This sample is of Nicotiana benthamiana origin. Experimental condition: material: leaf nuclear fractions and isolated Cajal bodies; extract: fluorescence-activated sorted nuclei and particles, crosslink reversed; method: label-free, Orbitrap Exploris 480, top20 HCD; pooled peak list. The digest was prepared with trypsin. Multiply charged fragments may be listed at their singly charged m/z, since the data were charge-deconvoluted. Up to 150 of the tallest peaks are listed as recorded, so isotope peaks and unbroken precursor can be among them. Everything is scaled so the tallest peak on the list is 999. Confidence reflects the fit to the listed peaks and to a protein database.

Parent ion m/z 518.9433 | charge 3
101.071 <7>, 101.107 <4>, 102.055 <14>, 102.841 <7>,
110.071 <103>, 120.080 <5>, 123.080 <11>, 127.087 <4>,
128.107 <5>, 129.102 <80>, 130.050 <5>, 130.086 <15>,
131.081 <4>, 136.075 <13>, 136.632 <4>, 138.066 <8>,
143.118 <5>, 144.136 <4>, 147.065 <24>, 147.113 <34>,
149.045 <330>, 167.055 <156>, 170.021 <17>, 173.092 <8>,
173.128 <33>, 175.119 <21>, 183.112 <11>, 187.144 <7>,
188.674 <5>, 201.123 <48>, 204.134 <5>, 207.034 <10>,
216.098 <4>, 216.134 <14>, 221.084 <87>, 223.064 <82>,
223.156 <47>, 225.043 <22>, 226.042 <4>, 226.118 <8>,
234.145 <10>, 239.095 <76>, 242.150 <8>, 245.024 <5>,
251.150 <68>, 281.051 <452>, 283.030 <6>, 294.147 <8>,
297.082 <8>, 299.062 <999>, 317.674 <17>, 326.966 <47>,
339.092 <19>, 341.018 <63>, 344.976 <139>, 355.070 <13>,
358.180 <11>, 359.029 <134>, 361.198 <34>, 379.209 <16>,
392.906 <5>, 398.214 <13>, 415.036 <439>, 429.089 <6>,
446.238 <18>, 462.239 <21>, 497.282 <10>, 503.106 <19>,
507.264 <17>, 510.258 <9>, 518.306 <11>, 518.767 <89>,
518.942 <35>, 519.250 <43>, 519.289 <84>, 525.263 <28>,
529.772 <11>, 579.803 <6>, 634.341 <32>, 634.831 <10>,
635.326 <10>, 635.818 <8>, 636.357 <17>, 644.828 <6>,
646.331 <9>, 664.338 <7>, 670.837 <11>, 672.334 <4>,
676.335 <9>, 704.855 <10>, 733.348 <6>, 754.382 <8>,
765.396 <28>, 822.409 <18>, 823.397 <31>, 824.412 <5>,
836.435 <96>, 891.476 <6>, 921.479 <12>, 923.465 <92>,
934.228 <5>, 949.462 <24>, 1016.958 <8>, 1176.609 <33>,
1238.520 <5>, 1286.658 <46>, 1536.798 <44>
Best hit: HLQPSTSAVHVNHK
Certainty: 90%
Molecular formula: C67H107N23O20; Precursor error: +1.2 ppm; Share of listed intensity explained: 14%; Bonds covered: 8 of 13; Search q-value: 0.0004; From protein: Uncharacterized protein LOC107779043 (LOC107779043, A0A1S3YRN0); Protein positions: 473-486; Precursor neutral mass: 1553.808 Da
Interpreted peaks:
| m/z | ion |
|---|---|
| 101.071 | imm Q |
| 101.107 | imm K |
| 110.071 | imm H |
| 129.102 | y1-H2O |
| 130.086 | y1-NH3 |
| 147.113 | y1 |
| 223.156 | a2 |
| 251.150 | b2 |
| 317.674 | y5(2+) |
| 361.198 | b3-H2O |
| 379.209 | b3 |
| 398.214 | y3 |
| 446.238 | y8(2+) |
| 497.282 | y4 |
| 518.942 | parent(3+) |
| 529.772 | b10(2+) |
| 579.803 | y11-H2O(2+) |
| 634.341 | y5 |
| 646.331 | b6-H2O |
| 664.338 | b6 |
| 704.855 | b13(2+) |
| 822.409 | b8 |
| 891.476 | y8 |
| 921.479 | b9 |
| 1176.609 | y11 |
| 1286.658 | y12-H2O |